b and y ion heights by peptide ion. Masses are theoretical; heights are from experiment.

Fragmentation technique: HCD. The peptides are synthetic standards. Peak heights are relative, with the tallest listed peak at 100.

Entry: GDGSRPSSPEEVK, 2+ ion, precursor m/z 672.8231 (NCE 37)
1. 1099.465 100 b11+
2. 147.113 75 y1+
3. 970.422 65 b10+
4. 246.181 42 y2+
5. 744.327 37 b8+
6. 586.799 25 y11++
7. 473.210 18 b5+
8. 421.194 16 b9++
9. 657.295 11 b7+

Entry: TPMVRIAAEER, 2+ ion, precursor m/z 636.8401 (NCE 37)
1. 175.119 100 y1+
2. 304.162 100 y2+
3. 688.362 38 y6+
4. 969.519 33 b9+
5. 575.278 28 y5+
6. 586.316 21 y10++
7. 1098.561 17 b10+
8. 504.241 11 y4+
9. 585.318 10 b5+
10. 199.108 10 b2+
11. 840.476 10 b8+
12. 330.148 9 b3+
13. 769.439 7 b7+
14. 698.402 3 b6+
15. 422.735 3 y7++
16. 433.204 2 y3+
17. 537.790 2 y9++

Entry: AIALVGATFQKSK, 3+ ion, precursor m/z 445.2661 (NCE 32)
1. 866.473 100 y8+
2. 185.128 99 b2+
3. 965.541 40 y9+
4. 483.274 40 y9++
5. 738.414 29 y6+
6. 433.740 28 y8++
7. 637.367 19 y5+
8. 256.166 17 b3+
9. 362.240 15 y3+
10. 575.335 15 y11++
11. 809.452 14 y7+
12. 490.298 12 y4+
13. 234.145 10 y2+
14. 369.711 8 y6++
15. 539.816 8 y10++
16. 405.229 7 y7++
17. 147.113 7 y1+
18. 369.250 1 b4+